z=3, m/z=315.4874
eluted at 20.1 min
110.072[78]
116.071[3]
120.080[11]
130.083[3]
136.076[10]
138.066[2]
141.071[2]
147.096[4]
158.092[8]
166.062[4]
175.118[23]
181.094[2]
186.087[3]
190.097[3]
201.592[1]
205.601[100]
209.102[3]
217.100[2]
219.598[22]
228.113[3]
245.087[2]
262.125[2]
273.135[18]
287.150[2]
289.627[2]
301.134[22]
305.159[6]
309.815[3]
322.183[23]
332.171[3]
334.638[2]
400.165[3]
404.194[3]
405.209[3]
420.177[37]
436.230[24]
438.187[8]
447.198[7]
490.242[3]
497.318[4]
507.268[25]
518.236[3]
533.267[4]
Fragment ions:
mz,ion
110.072,imm(H)
120.080,imm(F)
136.076,imm(Y)
158.092,y1-NH3+
175.118,y1+
186.087,AN internal
209.102,HA internal
219.598,b3++
273.135,a2+
301.134,b2+
305.159,y2-NH3+
309.815,p-NH3+++
322.183,y2+
404.194,y6++
420.177,b3-H2O+
436.230,y3+
438.187,b3+
490.242,y4-NH3+
507.268,y4+
Ranked matches:
1. HYHANFR, near certain
Molecular formula: C43H57N15O10
Theoretical neutral mass: 943.4413 Da
Precursor error: -1.0 ppm
Bond coverage: 6 of 6
From protein: Rho GTPase-activating protein 17 (ARHGAP17, A0A8V0Z535)
Organism: Gallus gallus
Order taken from the database: none

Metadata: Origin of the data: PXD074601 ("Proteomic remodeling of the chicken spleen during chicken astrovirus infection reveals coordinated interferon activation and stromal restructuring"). The specimen is from Gallus gallus. Conditions of this sample: strain: specific-pathogen-free White Leghorn; material: spleen; time: 4 days post-infection. Proteolysis: trypsin. Acquired on Q Exactive.